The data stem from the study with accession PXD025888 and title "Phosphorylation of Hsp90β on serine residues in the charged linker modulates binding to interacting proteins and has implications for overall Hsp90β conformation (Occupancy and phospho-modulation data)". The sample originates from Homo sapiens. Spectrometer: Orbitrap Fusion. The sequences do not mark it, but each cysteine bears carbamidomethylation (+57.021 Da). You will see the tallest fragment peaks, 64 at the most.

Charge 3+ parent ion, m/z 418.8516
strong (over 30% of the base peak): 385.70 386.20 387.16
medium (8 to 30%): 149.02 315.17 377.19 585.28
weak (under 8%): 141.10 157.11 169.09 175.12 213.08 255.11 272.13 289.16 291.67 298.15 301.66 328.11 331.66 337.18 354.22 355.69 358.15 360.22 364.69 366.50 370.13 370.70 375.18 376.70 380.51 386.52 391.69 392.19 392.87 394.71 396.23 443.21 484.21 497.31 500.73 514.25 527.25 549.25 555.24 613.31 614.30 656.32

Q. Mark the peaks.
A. {"175.12": "y1", "272.13": "b2", "387.16": "b3", "484.21": "b4", "555.24": "b5", "391.69": "b7(2+)", "157.11": "y1-18", "375.18": "y3-98", "301.66": "y5-98(2+)", "337.18": "y6-98(2+)", "385.70": "y7-98(2+)", "443.21": "y8-98(2+)", "500.73": "y9-98(2+)", "255.11": "b2-17", "370.13": "b3-17", "527.25": "a5", "141.10": "internal PA-28", "169.09": "internal PA", "213.08": "internal DP", "328.11": "internal DDP", "396.23": "internal PAAR"}

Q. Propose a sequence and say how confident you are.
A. RDDPAARMS[Phospho]R
Estimated probability: 0.99

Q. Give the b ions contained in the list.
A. b2, b3, b4, b5 and b7.

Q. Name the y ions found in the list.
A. y1.